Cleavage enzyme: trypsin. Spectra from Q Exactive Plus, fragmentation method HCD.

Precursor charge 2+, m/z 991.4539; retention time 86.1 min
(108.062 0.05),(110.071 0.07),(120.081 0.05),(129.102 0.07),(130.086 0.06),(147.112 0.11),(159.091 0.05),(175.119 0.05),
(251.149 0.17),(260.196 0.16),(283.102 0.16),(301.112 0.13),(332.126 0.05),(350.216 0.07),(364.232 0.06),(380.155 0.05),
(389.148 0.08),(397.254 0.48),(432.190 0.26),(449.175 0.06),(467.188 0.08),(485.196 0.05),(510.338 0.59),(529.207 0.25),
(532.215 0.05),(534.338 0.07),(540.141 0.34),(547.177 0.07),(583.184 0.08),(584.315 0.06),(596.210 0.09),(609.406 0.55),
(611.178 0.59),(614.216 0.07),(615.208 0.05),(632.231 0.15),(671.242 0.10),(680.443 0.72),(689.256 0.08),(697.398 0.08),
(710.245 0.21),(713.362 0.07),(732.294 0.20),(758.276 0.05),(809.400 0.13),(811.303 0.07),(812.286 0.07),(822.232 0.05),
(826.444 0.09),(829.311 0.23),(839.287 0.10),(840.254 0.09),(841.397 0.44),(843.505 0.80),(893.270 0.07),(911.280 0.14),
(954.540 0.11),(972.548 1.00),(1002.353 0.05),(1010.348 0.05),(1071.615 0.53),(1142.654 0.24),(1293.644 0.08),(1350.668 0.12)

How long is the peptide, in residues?
The peptide has 18 residues.

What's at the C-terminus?
Lysine, i.e. K.

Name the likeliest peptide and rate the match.
EGNPSM[Oxidation]GC[Trioxidation]AVEYAVLHLK
Confidence: 90%

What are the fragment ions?
147.112 y1 | 260.196 y2 | 397.254 y3 | 510.338 y4 | 609.406 y5 | 680.443 y6 | 843.505 y7 | 972.548 y8 | 1071.615 y9 | 1142.654 y10 | 1293.644 y11 | 1350.668 y12 | 841.397 y15^2 | 301.112 b3 | 485.196 b5 | 632.231 b6 | 689.256 b7 | 840.254 b8 | 911.280 b9 | 1010.348 b10 | 129.102 y1-18 | 130.086 y1-17 | 954.540 y8-18 | 809.400 y15-64^2 | 283.102 b3-18 | 380.155 b4-18 | 467.188 b5-18 | 614.216 b6-18 | 615.208 b6-17 | 671.242 b7-18 | 822.232 b8-18 | 893.270 b9-18 | 251.149 int(LH) | 332.126 int(PSM[Oxidation]) | 350.216 int(VLH) | 364.232 int(LHL) | 389.148 int(PSM[Oxidation]G) | 540.141 int(PSM[Oxidation]GC[Trioxidation]) | 611.178 int(PSM[Oxidation]GC[Trioxidation]A) | 110.071 immonium H

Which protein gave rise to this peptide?
carbonic anhydrase (AXG93_2018s1610, A0A176WDK8), residues 124 to 141 (shared; other genes: 1).

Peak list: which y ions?
y1, y2, y3, y4, y5, y6, y7, y8, y9, y10, y11, y12 and y15.

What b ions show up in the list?
b3, b5, b6, b7, b8, b9 and b10.

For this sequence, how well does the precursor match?
From the calculated m/z, 991.4533, an error of +0.6 ppm follows.